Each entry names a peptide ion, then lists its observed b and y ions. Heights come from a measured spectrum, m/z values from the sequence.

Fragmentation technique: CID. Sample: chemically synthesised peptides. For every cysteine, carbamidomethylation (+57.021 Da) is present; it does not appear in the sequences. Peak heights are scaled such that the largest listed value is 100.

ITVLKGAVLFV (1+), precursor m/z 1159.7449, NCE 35
427.292   3 b4+
555.386   5 b5+
612.408   3 b6+
683.445   13 b7+
733.461   6 y7+
782.513   44 b8+
846.545   5 y8+
895.598   70 b9+
945.613   2 y9+
1042.666   100 b10+

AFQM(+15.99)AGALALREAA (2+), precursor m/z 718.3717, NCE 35
290.135   4 y3+
347.171   3 b3+
446.236   23 y4+
494.207   3 b4+
559.320   18 y5+
565.244   10 b5+
573.808   11 b11++
609.319   20 y12++
622.265   4 b6+
630.357   29 y6+
638.329   35 b12++
673.848   100 b13++
682.853   8 y13++
693.302   11 b7+
743.441   13 y7+
806.387   13 b8+
814.478   6 y8+
871.500   18 y9+
877.424   15 b9+
942.537   7 y10+
990.508   14 b10+
1089.572   6 y11+
1146.609   7 b11+
1275.651   1 b12+

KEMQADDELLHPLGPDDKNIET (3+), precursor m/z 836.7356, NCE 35
258.145   1 b2+
389.185   4 b3+
476.235   1 y4+
517.244   3 b4+
530.734   1 b9++
587.276   4 b10++
588.281   4 b5+
599.801   14 y11++
604.330   10 y5+
655.806   65 b11++
668.331   16 y12++
703.308   19 b6+
704.332   18 b12++
719.357   23 y6+
724.873   9 y13++
760.874   40 b13++
781.415   24 y14++
789.385   55 b14++
818.335   24 b7+
837.911   1 b15++
845.936   15 y15++
895.425   75 b16++
903.449   23 y16++
931.437   21 y8+
947.378   15 b8+
952.938   83 b17++
960.963   8 y17++
988.458   35 y9+
996.481   19 y18++
1016.986   58 b18++
1060.462   24 b9+
1074.007   14 b19++
1101.542   10 y10+
1126.031   38 y20++
1130.549   75 b20++
1173.546   81 b10+
1190.552   49 y21++
1195.071   6 b21++
1198.595   100 y11+
1310.604   47 b11+
1335.654   4 y12+
1520.741   1 b13+

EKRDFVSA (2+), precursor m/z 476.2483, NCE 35
177.087   61 y2+
347.680   11 y6++
388.208   28 b6++
411.727   61 y7++
414.246   17 b3+
423.224   72 y4+
431.725   78 b7++
529.273   22 b4+
676.341   17 b5+
694.352   11 y6+
775.410   100 b6+

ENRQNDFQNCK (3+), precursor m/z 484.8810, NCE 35
147.113   1 y1+
275.126   6 y4++
307.143   6 y2+
321.651   2 b5++
348.660   25 y5++
379.165   11 b6++
400.194   1 b3+
406.174   7 y6++
421.186   78 y3+
452.699   16 b7++
463.195   4 y7++
516.728   4 b8++
527.225   2 y8++
528.253   1 b4+
549.245   100 y4+
573.750   2 b9++
605.275   4 y9++
642.295   1 b5+
653.765   2 b10++
662.297   3 y10++
696.313   44 y5+
757.322   3 b6+
811.340   9 y6+

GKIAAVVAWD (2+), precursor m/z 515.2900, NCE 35
186.124   1 b2+
299.208   4 b3+
320.124   16 y2+
355.732   2 b8++
370.245   7 b4+
391.161   18 y3+
441.282   12 b5+
448.771   20 b9++
486.779   11 y9++
490.230   91 y4+
540.350   100 b6+
589.298   8 y5+
639.419   34 b7+
660.335   9 y6+
710.456   15 b8+
731.372   9 y7+
844.456   2 y8+
896.535   6 b9+

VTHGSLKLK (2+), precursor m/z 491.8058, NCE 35
147.113   2 y1+
201.123   2 b2+
260.197   4 y2+
294.708   3 y5++
338.182   6 b3+
388.292   2 y3+
391.748   100 y7++
395.204   3 b4+
418.753   2 b8++
442.272   20 y8++
501.376   2 y4+
588.408   5 y5+
595.320   3 b6+
645.429   28 y6+
723.415   5 b7+
782.488   10 y7+
836.499   6 b8+

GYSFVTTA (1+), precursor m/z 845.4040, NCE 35
391.219   9 y4+
455.193   7 b4+
538.287   9 y5+
554.261   75 b5+
625.319   9 y6+
655.309   67 b6+
756.356   100 b7+